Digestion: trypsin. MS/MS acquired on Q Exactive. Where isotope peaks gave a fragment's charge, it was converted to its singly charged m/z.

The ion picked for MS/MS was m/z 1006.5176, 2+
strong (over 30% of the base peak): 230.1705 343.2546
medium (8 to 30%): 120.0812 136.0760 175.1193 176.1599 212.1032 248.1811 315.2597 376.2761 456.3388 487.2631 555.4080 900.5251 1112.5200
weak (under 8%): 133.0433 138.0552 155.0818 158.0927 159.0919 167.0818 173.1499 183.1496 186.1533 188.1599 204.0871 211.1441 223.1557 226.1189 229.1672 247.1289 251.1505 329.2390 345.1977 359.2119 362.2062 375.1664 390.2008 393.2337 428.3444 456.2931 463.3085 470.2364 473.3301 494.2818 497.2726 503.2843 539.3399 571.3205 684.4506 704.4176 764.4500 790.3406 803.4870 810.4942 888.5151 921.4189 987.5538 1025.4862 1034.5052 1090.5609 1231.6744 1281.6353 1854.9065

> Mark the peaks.
175.1193: y1 +R, 487.2631: y4 +PNT, 1025.4862: y8, 1112.5200: y9 +S, 343.2546: b1 +[TMT6plex]-L, 456.3388: b2 +L, 555.4080: b3 +V, 684.4506: b4 +E, 900.5251: b6 +TD, 987.5538: b7 +S, 1231.6744: b9 +PF, 158.0927: y1-17, 470.2364: y4-17, 315.2597: a1, 428.3444: a2, 375.1664: int(YPN), 120.0812: Imm-F, 136.0760: Imm-Y, 230.1705: whole tag

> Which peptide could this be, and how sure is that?
[TMT6plex]-LLVETDSPFMYPNTR
Estimated confidence: firm, 99%

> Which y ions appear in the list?
y1, y4, y8 and y9.